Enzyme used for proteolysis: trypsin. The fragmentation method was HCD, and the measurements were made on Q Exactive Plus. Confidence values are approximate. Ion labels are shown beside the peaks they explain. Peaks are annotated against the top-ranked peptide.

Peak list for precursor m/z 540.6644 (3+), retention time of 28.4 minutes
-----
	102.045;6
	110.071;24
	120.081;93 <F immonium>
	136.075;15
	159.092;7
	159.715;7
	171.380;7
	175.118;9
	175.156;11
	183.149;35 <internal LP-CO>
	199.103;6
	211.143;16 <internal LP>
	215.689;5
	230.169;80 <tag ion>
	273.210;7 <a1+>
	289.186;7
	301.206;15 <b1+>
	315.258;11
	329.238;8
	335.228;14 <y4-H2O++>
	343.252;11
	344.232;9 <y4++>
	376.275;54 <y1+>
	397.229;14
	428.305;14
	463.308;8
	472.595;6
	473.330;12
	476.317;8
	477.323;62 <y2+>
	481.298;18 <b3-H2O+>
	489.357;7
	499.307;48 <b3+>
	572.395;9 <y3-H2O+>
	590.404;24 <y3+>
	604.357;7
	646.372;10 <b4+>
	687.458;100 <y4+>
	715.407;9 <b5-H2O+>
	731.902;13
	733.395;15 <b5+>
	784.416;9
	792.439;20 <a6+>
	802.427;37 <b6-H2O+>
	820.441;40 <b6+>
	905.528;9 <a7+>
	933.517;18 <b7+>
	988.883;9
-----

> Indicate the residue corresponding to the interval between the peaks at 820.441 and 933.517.
A difference of 113.076 is observed; it matches leucine or isoleucine (L/I), residue mass 113.084.

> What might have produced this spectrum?
1) (+229.16)-APTFSSLPLTK(+229.16) - 99%

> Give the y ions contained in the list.
y1, y2, y3 and y4.

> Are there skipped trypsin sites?
No site was missed.

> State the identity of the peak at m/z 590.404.
Ion y3+ is the peak at m/z 590.404: the last 3 residues (LTK), charge 1+.